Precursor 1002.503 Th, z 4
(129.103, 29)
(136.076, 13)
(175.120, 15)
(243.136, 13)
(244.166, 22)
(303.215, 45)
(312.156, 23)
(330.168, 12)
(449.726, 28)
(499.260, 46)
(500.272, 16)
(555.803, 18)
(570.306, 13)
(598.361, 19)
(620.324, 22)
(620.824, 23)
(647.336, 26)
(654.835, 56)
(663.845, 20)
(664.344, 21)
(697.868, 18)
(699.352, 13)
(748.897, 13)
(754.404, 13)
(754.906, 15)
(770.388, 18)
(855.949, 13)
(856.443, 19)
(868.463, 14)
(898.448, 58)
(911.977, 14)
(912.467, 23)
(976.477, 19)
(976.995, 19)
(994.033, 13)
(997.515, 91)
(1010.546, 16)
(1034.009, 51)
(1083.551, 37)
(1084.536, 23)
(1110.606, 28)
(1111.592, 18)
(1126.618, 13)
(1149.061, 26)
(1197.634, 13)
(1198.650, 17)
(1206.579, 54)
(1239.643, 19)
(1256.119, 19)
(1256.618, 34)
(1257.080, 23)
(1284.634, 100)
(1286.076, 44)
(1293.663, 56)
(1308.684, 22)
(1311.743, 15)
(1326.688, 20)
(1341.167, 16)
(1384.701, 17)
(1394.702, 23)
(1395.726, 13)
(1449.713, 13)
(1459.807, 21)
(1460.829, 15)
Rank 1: IGHYVEAQVLESIGVDMVDESEVLTPADEVNHIDKR - 99%
Mods: none | Chemical formula: C173H276N46O61S | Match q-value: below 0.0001 | Precursor neutral mass: 4005.983 Da | Stretches of unproven order: I1-V5, D19-E20, E22-V23, P26-D28, E29-D34
What each peak is:
175.120: y1
303.215: y2
1010.546: y8
1293.663: y11
647.336: y11++
1394.702: y12
697.868: y12++
754.404: y13++
868.463: y15++
911.977: y16++
1034.009: y18++
1083.551: y19++
1149.061: y20++
1206.579: y21++
1256.119: y22++
1284.634: y23++
1341.167: y24++
1384.701: y25++
570.306: b5
699.352: b6
770.388: b7
898.448: b8
449.726: b8++
997.515: b9
499.260: b9++
1110.606: b10
555.803: b10++
1239.643: b11
620.324: b11++
1326.688: b12
663.845: b12++
748.897: b14++
855.949: b16++
1308.684: b12-H2O
654.835: b12-H2O++
912.467: b17-H2O++
1084.536: b20-NH3++
243.136: LE internal
312.156: LES-H2O internal
330.168: LES internal
136.076: immonium Y
620.824: b11++ isotope
664.344: b12++ isotope
754.906: y13++ isotope
856.443: b16++ isotope
1256.618: y22++ isotope

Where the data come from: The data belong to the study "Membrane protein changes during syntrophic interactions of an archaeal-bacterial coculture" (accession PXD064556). The study covers Nitratidesulfovibrio vulgaris str. Hildenborough and Methanococcus maripaludis S2. Sample details: treatment: monoculture; material: whole cells; medium: CCMA medium, anaerobic, 37 °C; time: stationary phase. Protease for the digest: trypsin. The fragmentation method was HCD, and the measurements were made on Orbitrap Exploris 480.